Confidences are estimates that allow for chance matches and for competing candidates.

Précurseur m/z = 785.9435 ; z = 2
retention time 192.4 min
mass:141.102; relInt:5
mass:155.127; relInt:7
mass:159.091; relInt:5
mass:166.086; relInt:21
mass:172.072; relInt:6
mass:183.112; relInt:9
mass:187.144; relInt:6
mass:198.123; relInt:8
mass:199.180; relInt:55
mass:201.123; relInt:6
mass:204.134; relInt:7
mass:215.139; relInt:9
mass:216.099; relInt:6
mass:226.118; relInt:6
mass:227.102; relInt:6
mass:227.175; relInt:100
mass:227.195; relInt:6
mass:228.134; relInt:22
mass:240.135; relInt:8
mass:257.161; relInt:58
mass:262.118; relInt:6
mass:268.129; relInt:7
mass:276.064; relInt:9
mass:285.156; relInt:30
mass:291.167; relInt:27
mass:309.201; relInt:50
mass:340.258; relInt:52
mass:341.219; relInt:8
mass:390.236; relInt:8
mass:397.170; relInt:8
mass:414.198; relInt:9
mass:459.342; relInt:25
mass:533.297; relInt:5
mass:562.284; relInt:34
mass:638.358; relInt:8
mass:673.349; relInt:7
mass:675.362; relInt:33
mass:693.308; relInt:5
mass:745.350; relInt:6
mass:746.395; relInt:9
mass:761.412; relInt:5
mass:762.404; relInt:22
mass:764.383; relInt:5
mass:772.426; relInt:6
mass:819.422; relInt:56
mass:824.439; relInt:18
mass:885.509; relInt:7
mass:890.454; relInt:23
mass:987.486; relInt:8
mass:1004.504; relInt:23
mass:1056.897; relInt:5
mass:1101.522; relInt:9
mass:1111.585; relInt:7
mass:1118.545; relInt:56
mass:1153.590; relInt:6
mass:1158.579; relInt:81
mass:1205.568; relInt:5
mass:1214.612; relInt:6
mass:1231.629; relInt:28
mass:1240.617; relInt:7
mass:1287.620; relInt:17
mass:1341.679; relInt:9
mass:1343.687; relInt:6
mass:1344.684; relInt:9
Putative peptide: LLLINNAGSLGDVSKG - 99%
Modifications: none
Formula: C68H119N19O23
Precursor error: -0.1 ppm
Residues whose order the peaks leave open: G11-D12, K15-G16
Matched peaks: 183.11 (internal-SL-H2O), 199.18 (a2), 201.12 (internal-SL), 204.13 (y2), 216.10 (internal-AGS), 227.18 (b2), 228.13 (internal-IN), 291.17 (y3), 340.26 (b3), 341.22 (internal-LIN), 390.24 (y4), 562.28 (y6), 675.36 (y7), 762.40 (y8), 819.42 (y9), 890.45 (y10), 987.49 (y11-NH3), 1004.50 (y11), 1101.52 (y12-NH3), 1118.55 (y12), 1214.61 (y13-NH3), 1231.63 (y13)

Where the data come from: The sample under study is from Homo sapiens. Experimental condition: strain: U2OS; material: whole cell lysate; method: SILAC (light vs heavy arginine), Q Exactive Top10 DDA. Spectra were acquired by HCD fragmentation.